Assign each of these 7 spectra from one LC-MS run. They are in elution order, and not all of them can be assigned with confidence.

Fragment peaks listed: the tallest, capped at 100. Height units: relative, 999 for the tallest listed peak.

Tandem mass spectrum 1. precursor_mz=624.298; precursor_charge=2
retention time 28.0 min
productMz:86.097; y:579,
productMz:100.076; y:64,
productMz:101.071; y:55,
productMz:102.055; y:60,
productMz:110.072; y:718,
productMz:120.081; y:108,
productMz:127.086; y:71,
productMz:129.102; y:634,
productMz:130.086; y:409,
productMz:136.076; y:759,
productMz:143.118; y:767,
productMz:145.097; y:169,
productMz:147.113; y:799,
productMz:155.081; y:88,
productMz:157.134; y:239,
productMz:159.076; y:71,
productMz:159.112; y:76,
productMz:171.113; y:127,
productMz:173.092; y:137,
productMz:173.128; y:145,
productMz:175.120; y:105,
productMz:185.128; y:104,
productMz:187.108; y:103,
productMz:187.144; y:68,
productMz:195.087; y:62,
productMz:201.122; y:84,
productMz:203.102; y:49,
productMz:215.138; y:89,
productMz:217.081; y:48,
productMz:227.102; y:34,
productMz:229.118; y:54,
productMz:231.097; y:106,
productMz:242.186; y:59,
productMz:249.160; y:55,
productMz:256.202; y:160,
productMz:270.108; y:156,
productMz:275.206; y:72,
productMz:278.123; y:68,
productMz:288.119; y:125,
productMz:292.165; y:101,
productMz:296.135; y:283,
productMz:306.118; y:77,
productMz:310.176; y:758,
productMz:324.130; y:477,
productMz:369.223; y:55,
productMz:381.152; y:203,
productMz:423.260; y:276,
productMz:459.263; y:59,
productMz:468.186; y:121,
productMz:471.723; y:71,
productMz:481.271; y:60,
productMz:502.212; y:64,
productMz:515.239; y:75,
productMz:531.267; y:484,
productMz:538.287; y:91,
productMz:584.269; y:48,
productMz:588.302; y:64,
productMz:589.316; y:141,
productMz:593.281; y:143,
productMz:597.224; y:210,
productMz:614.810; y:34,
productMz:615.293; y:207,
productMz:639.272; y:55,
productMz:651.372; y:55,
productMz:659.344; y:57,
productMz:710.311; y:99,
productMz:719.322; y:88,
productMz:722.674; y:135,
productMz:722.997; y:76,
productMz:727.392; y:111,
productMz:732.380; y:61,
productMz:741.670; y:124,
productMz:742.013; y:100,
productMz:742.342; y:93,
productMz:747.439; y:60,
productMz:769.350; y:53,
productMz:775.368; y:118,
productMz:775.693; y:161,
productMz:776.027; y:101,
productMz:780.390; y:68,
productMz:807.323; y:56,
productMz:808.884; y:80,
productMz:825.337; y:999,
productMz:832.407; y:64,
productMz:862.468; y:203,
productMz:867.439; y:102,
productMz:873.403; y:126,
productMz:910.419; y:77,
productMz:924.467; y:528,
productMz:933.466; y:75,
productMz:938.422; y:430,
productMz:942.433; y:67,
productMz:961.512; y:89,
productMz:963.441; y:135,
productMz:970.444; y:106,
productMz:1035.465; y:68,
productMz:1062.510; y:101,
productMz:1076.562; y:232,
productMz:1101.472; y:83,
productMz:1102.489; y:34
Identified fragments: {"y1 +K": 147.113, "y2 +Y": 310.176, "y3 +I": 423.260, "y4 +D": 538.287, "y5 +L": 651.372, "y7 +SE": 867.439, "y8 +G": 924.467, "y9(2+) +H": 531.267, "b3 +[Formyl]-GTH": 324.130, "b4 +G": 381.152, "b5 +S": 468.186, "b6 +E": 597.224, "b7 +L": 710.311, "b8 +D": 825.337, "b9 +I": 938.422, "y1-H2O": 129.102, "y1-NH3": 130.086, "y2-H2O": 292.165, "b3-H2O": 306.118, "b8-H2O": 807.323, "a2": 159.076, "a3": 296.135, "precursor-H2O(2+)": 615.293, "internal HG": 195.087, "internal LD-CO": 201.122, "internal SE": 217.081, "internal LD": 229.118, "L/I immonium": 86.097, "E immonium": 102.055, "H immonium": 110.072, "Y immonium": 136.076}
Rank 1: [Formyl]-GTHGSELDIYK 55%; alternatively GT[Formyl]HGSELDIYK 30%; alternatively something else 15%

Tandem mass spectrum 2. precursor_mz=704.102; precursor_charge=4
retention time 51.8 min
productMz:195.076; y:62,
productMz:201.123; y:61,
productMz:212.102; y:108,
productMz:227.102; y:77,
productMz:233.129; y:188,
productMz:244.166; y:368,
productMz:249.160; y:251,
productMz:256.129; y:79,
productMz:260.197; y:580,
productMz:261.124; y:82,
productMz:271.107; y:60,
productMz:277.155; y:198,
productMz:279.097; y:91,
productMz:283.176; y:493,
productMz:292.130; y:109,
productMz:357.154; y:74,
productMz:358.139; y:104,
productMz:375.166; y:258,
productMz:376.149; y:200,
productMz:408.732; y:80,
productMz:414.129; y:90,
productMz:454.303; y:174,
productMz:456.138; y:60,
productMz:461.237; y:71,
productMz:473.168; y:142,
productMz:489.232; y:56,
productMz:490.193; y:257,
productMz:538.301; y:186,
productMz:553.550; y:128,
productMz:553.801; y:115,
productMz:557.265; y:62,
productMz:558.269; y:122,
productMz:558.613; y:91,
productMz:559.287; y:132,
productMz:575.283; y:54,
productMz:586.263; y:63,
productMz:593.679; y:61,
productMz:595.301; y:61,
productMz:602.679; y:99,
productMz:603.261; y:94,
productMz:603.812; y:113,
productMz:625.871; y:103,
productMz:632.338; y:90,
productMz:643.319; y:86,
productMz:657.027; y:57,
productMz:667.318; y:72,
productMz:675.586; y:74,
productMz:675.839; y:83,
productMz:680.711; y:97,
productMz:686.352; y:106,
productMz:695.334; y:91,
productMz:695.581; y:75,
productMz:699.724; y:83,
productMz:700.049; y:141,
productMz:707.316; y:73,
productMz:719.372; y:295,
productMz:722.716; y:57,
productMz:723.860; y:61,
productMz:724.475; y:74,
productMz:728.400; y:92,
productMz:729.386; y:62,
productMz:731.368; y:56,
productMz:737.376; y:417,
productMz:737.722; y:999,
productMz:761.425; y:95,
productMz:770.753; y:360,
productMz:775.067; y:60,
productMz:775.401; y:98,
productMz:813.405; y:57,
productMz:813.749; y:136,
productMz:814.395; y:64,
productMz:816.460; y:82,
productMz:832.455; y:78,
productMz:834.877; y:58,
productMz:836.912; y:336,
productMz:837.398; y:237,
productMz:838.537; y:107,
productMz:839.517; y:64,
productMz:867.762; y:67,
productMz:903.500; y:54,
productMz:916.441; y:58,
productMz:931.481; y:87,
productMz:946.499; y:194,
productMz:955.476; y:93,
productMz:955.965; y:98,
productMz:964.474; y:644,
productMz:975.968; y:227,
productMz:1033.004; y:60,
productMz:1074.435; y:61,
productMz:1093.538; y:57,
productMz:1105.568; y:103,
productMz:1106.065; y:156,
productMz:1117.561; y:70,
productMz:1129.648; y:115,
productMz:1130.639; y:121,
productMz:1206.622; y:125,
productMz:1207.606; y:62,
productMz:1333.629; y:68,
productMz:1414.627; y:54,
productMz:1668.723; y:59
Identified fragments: {"y2 +LK": 260.197, "y7": 816.460, "y7(2+)": 408.732, "y8 +D": 931.481, "y9 +W": 1117.561, "y9(2+)": 559.287, "y11 +TD": 1333.629, "y11(2+)": 667.318, "y12(2+) +I": 723.860, "y14(2+) +PE": 836.912, "y14(3+)": 558.269, "y17(2+) +PGT": 964.474, "y17(3+)": 643.319, "y20(2+) +PGK": 1105.568, "y20(3+)": 737.376, "y21(3+) +I": 775.067, "y23(3+) +YD": 867.762, "b2 +NP": 212.102, "b3 +Y": 375.166, "b4 +D": 490.193, "b22(3+)": 813.405, "y6-NH3": 728.400, "y17-H2O(2+)": 955.476, "y17-NH3(2+)": 955.965, "b2-NH3": 195.076, "b3-H2O": 357.154, "b3-NH3": 358.139, "b4-NH3": 473.168, "b14-H2O(2+)": 731.368, "internal PGT": 256.129, "internal PGK": 283.176, "internal PYD": 376.149, "internal PYDI": 489.232, "internal PGKPGT": 538.301, "y21(3+) iso1": 775.401, "y20(2+) iso1": 1106.065}
Rank 1: NPYDIPGKPGTPEITDWDADRVDLK at M+1 99%
PTMs: none
Monoisotopic mass: 2811.3715 Da
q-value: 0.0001
Protein match: non-specific serine/threonine protein kinase (PSYICH_LOCUS4557, A0A9P0CR31)
Position in protein: 3058-3082
Taxon: Psylliodes chrysocephalus
Order taken from the database: N1-P2, P6-K8, P9-T11, P12-E13, T15-D16, A19-V22, L24-K25

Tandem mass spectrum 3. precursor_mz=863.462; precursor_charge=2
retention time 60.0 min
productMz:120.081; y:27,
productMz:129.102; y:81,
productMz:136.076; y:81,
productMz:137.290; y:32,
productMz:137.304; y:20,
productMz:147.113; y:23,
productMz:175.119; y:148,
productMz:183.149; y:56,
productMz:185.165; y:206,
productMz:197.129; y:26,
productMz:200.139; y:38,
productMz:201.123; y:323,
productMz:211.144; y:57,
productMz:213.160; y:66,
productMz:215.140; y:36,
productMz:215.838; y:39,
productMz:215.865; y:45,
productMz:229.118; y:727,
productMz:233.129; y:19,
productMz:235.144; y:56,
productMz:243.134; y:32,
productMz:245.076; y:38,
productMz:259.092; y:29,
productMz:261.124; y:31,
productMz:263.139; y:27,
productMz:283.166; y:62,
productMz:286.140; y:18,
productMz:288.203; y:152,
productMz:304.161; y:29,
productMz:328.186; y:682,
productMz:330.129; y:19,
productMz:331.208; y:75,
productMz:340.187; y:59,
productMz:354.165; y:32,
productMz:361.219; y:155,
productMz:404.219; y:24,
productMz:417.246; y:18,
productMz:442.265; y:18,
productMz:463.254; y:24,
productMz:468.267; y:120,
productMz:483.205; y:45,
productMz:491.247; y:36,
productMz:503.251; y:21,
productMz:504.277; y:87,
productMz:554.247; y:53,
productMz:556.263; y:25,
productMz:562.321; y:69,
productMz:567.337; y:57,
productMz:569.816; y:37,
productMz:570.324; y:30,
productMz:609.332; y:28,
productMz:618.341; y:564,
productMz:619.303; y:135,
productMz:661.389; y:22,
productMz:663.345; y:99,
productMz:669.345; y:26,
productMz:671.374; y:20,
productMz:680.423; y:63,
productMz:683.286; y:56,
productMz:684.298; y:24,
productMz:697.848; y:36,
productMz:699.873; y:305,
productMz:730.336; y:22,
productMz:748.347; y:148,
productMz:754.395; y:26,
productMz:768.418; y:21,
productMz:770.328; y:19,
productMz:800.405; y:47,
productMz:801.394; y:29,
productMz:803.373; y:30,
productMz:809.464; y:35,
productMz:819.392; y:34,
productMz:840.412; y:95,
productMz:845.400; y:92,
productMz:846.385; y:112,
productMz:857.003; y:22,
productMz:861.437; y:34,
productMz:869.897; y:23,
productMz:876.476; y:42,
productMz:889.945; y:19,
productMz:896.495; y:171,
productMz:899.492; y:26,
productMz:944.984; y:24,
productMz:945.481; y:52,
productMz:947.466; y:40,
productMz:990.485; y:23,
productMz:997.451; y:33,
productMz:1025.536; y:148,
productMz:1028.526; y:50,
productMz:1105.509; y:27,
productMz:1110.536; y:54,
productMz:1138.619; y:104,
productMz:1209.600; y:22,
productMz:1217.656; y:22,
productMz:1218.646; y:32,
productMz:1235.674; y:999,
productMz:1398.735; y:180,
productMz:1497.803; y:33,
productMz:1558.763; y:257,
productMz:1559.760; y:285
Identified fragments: no assignments
Rank 1: unassigned

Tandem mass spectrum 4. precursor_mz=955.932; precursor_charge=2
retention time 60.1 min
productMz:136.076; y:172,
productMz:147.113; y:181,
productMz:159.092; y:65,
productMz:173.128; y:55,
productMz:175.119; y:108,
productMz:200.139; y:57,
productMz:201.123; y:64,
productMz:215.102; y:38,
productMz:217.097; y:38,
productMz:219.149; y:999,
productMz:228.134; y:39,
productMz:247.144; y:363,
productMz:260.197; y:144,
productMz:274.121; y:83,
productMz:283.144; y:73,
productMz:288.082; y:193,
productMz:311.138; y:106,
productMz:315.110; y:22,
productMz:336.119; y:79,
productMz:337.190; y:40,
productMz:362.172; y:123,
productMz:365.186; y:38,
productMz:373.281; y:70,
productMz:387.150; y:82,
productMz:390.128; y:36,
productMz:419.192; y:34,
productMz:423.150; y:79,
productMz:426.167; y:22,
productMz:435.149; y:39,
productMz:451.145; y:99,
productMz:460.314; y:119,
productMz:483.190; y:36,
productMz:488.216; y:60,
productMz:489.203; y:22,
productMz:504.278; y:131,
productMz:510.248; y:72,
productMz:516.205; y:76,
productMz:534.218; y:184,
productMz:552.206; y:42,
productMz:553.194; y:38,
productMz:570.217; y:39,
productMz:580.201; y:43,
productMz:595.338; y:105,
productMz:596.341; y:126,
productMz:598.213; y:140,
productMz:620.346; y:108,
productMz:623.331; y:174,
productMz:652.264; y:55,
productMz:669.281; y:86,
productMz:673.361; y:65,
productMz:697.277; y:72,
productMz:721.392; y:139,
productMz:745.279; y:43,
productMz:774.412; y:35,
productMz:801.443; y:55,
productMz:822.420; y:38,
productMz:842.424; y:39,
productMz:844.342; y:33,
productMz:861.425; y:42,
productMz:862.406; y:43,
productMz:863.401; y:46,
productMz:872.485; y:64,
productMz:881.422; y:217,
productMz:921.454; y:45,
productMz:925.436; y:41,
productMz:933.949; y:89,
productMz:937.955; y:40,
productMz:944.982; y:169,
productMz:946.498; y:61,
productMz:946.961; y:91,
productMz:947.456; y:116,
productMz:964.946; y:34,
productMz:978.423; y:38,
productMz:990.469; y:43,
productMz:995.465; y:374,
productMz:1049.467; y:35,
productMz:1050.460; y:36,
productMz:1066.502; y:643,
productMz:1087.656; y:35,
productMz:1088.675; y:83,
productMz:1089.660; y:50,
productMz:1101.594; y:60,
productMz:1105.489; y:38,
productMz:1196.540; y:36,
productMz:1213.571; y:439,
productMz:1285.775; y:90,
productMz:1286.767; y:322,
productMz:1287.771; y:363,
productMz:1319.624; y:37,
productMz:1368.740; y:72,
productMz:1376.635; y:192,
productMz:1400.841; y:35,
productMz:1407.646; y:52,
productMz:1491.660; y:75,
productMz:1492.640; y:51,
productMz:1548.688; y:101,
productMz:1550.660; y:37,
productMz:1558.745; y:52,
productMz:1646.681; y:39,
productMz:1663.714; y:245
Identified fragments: {"y1 +K": 147.113, "y2 +I": 260.197, "y3 +L": 373.281, "y4 +S": 460.314, "y5 +C[Carbamidomethyl]": 620.346, "y6 +T": 721.392, "y7 +C[Carbamidomethyl]": 881.422, "y8 +N": 995.465, "y9 +A": 1066.502, "y10 +F": 1213.571, "y11 +Y": 1376.635, "y12 +D": 1491.660, "y13 +G": 1548.688, "y14 +D": 1663.714, "b2 +FV": 247.144, "b3 +D": 362.172, "b4 +G": 419.192, "b5 +D": 534.218, "b6 +Y": 697.277, "y9-NH3": 1049.467, "y10-NH3": 1196.540, "y14-NH3": 1646.681, "b5-H2O": 516.205, "a2": 219.149, "internal SL-CO": 173.128, "internal SL": 201.123, "internal VD": 215.102, "internal YF-CO": 283.144, "internal DGD": 288.082, "internal YF": 311.138, "internal GDY": 336.119, "internal VDGD": 387.150, "internal DYF": 426.167, "internal DGDY": 451.145, "internal GDYF": 483.190, "Y immonium": 136.076}
Rank 1: FVDGDYFANC[Carbamidomethyl]TC[Carbamidomethyl]SLIK at M+1 99%
PTMs: carbamidomethylation on C10 and carbamidomethylation on C12
Monoisotopic mass: 1908.8386 Da
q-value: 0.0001
Protein match: Metallo-beta-lactamase domain-containing protein 1 (PSYICH_LOCUS14665, A0A9P0D978)
Position in protein: 194-209
Taxon: Psylliodes chrysocephalus
Order taken from the database: F1-V2

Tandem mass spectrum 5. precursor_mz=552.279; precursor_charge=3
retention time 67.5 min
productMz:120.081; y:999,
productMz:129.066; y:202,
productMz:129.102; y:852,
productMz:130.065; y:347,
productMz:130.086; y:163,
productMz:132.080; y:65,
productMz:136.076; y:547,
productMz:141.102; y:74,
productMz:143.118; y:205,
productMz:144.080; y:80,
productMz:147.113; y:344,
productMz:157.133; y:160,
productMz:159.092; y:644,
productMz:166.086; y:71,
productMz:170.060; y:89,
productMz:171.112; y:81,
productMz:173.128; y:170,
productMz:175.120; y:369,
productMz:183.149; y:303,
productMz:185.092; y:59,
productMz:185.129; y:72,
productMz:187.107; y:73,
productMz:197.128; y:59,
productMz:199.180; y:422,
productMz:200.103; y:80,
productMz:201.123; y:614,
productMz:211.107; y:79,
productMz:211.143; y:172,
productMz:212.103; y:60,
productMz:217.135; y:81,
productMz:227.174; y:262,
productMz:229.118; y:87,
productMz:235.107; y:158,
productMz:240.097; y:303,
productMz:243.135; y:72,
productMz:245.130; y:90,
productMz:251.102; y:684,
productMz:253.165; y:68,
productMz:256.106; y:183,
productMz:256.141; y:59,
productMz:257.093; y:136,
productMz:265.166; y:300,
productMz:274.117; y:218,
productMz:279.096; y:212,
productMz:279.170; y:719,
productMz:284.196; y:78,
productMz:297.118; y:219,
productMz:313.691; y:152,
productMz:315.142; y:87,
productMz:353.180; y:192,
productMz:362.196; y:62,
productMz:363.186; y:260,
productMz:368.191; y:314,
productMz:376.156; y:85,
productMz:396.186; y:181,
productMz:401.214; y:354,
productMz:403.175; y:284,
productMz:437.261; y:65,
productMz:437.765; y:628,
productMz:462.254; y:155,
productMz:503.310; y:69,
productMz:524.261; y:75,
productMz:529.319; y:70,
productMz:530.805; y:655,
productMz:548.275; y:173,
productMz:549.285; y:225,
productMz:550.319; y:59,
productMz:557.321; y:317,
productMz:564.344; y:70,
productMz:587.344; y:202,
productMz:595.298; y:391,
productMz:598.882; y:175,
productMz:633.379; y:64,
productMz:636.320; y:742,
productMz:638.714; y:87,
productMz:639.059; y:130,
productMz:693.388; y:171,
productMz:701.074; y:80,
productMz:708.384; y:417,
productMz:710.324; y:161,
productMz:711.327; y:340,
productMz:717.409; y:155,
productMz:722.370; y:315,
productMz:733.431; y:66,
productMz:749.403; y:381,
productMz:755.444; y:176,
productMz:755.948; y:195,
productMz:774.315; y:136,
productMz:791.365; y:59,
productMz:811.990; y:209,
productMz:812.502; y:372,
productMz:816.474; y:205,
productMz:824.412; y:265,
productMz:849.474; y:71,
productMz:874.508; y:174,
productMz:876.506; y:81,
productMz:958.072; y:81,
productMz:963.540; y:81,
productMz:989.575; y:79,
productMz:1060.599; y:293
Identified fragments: {"y1 +K": 147.113, "y3 +SE": 363.186, "y4 +V": 462.254, "y5 +S": 549.285, "y6 +S": 636.320, "y7 +L": 749.403, "b2 +WQ": 315.142, "y1-H2O": 129.102, "y1-NH3": 130.086, "b6-H2O": 774.315, "F immonium": 120.081, "W immonium": 159.092}
Rank 1: WQNFESLLSSVSEK at M+1 95%
PTMs: none
Monoisotopic mass: 1652.8046 Da
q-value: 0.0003
Protein match: KASH domain-containing protein (PSYICH_LOCUS12718, A0A9P0D983)
Position in protein: 5981-5994
Taxon: Psylliodes chrysocephalus
Order taken from the database: W1-Q2, N3-L7, S12-E13

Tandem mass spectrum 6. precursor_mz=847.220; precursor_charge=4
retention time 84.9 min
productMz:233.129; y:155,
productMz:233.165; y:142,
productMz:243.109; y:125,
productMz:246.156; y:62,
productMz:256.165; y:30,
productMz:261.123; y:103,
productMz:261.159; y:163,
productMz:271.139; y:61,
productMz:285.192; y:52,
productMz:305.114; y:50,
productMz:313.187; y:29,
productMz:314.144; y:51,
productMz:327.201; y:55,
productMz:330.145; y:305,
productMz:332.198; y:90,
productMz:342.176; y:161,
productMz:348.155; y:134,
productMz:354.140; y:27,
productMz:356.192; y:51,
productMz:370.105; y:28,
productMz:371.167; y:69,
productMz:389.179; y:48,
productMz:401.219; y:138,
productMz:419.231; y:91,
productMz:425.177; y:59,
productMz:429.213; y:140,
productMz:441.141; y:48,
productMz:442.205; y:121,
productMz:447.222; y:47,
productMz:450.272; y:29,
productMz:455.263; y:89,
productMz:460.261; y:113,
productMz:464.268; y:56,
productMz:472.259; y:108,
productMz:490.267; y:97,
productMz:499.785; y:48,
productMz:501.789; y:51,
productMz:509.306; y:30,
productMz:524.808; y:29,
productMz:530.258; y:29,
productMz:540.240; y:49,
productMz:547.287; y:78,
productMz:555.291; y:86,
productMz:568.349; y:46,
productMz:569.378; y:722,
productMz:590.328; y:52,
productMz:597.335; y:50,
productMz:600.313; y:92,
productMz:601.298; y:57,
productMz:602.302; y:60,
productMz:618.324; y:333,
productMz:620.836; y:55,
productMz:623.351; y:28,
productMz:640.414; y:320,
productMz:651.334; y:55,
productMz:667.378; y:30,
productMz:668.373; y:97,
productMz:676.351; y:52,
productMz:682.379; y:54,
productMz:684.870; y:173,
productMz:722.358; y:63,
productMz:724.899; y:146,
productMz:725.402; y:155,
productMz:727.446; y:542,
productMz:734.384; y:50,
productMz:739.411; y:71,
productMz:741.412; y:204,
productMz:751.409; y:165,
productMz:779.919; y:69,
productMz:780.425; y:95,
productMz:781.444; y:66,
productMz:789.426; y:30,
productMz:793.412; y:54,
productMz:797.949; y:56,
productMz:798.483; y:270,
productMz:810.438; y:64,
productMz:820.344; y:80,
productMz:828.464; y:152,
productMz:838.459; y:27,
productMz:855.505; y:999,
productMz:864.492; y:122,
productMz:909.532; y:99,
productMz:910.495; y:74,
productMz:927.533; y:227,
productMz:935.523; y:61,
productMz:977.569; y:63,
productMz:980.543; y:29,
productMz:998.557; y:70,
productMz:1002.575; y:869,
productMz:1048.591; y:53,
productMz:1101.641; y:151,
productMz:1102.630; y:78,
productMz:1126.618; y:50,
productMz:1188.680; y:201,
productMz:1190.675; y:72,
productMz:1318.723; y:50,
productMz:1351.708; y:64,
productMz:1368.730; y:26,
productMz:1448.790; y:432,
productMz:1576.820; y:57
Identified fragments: {"y2 +AR": 246.156, "y5 +PLL": 569.378, "y5(2+)": 285.192, "y6 +A": 640.414, "y7 +S": 727.446, "y8 +A": 798.483, "y9 +G": 855.505, "y10 +F": 1002.575, "y10(2+)": 501.789, "y11 +V": 1101.641, "y12 +S": 1188.680, "y14 +PY": 1448.790, "y14(2+)": 724.899, "b2 +FL": 261.159, "b3 +A": 332.198, "b4 +Q": 460.261, "b5 +S": 547.287, "b6 +A": 618.324, "b8 +PL": 828.464, "b9 +V": 927.533, "b10 +A": 998.557, "b11 +Q": 1126.618, "b13 +NQ": 1368.730, "y15-H2O(2+)": 779.919, "b5-NH3": 530.258, "b6-H2O": 600.313, "b6-NH3": 601.298, "b9-NH3": 910.495, "b13-NH3": 1351.708, "a2": 233.165, "a6": 590.328, "internal PY-CO": 233.129, "internal QN": 243.109, "internal IAA": 256.165, "internal PY": 261.123, "internal AAQ": 271.139, "internal LAQ": 313.187, "internal AQN": 314.144, "internal IAAA": 327.201, "internal PYS-H2O": 330.145, "internal AAAQ": 342.176, "internal PYS": 348.155, "internal NQL": 356.192, "internal QNQ": 371.167, "internal QPY": 389.179, "internal AQNQ": 442.205, "internal PYSV": 447.222, "internal PLVAQ": 509.306, "internal PLVAQN": 623.351, "b6-NH3 iso1": 602.302, "y14(2+) iso1": 725.402, "y15-H2O(2+) iso1": 780.425}
Rank 1: FLAQSAPLVAQNQLIAAAQPYSVFGASAPLLAR at M+2 98%
PTMs: none
Monoisotopic mass: 3382.8401 Da
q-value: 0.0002
Protein match: Cuticle protein (PSYICH_LOCUS9883, A0A9P0GGE9)
Position in protein: 192-224
Taxon: Psylliodes chrysocephalus
Order taken from the database: F1-L2, P7-L8, N12-Q13, L14-Q19, P20-Y21, P29-L31, A32-R33

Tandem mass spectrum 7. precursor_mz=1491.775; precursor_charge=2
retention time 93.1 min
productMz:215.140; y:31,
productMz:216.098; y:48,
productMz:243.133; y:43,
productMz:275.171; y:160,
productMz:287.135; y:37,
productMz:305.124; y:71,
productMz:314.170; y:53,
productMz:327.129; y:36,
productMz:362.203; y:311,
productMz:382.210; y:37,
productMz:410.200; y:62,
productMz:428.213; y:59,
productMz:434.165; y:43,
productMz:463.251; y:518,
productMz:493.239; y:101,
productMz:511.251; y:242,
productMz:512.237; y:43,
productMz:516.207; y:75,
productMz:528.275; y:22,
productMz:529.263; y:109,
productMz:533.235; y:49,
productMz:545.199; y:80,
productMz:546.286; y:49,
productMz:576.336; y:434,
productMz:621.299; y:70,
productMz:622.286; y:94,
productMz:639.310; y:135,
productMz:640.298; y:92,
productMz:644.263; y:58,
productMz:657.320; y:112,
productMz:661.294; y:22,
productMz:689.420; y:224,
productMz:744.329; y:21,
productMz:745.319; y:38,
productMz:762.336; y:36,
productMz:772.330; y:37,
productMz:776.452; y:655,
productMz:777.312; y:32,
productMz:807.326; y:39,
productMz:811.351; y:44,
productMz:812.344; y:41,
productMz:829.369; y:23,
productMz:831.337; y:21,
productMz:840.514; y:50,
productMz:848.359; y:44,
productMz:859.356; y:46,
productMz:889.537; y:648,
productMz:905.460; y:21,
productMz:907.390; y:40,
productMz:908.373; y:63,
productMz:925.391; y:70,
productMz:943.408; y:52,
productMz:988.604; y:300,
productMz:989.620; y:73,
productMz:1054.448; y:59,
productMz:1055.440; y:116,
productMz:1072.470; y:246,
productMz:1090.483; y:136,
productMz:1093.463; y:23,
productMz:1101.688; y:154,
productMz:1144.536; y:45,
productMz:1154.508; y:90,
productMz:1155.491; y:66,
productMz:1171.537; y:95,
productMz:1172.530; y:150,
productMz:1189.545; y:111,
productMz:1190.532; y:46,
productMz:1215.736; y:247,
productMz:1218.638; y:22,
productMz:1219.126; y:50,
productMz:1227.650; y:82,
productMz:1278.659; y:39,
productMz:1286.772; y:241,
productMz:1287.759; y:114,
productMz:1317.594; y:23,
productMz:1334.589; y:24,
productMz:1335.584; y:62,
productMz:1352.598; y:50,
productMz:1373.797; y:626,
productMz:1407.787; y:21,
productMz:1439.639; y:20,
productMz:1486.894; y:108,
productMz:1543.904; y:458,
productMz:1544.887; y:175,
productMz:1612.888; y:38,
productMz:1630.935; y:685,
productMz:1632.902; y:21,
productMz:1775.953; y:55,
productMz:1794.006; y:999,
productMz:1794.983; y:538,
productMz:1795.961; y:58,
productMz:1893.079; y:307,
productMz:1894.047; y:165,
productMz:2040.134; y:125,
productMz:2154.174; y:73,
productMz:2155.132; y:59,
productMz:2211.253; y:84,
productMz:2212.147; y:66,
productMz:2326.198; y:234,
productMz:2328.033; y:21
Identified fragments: {"y3 +GAK": 275.171, "y4 +S": 362.203, "y5 +T": 463.251, "y6 +L": 576.336, "y7 +L": 689.420, "y8 +S": 776.452, "y9 +L": 889.537, "y10 +V": 988.604, "y11 +L": 1101.688, "y12 +N": 1215.736, "y13 +A": 1286.772, "y14 +S": 1373.797, "y15 +L": 1486.894, "y16 +G": 1543.904, "y17 +S": 1630.935, "y18 +Y": 1794.006, "y19 +V": 1893.079, "y20 +F": 2040.134, "y21 +N": 2154.174, "y23 +N[Deamidated]G": 2326.198, "y24(2+) +Q": 1227.650, "b2 +EL": 243.133, "b3 +A": 314.170, "b4 +N": 428.213, "b5 +T": 529.263, "b6 +Q": 657.320, "b8 +N[Deamidated]G": 829.369, "b9 +N": 943.408, "b10 +F": 1090.483, "b11 +V": 1189.545, "b12 +Y": 1352.598, "b13 +S": 1439.639, "y24-H2O(2+)": 1218.638, "y24-NH3(2+)": 1219.126, "b4-H2O": 410.200, "b5-H2O": 511.251, "b5-NH3": 512.237, "b6-H2O": 639.310, "b6-NH3": 640.298, "b8-H2O": 811.351, "b8-NH3": 812.344, "b9-H2O": 925.391, "b10-H2O": 1072.470, "b11-H2O": 1171.537, "b11-NH3": 1172.530, "b12-H2O": 1334.589, "b12-NH3": 1335.584, "a2": 215.140, "internal NT": 216.098, "internal ANT": 287.135, "internal N[Deamidated]GNF": 434.165}
Rank 1: ELANTQN[Deamidated]GNFVYSGLSANLVLSLLTSGAK 98%
PTMs: deamidation on N7
Monoisotopic mass: 2981.5346 Da
Protein match: Serpin domain-containing protein (PSYICH_LOCUS5974, A0A9P0CSX8)
Position in protein: 41-69
Taxon: Psylliodes chrysocephalus
Order taken from the database: E1-L2, N7-G8, G27-K29

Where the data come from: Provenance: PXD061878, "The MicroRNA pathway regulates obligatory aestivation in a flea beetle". Species: Psylliodes chrysocephalus. Sample details: material: whole body, adult females (pool of 4). Digested with trypsin. Fragment spectra were generated by HCD and measured on Q Exactive.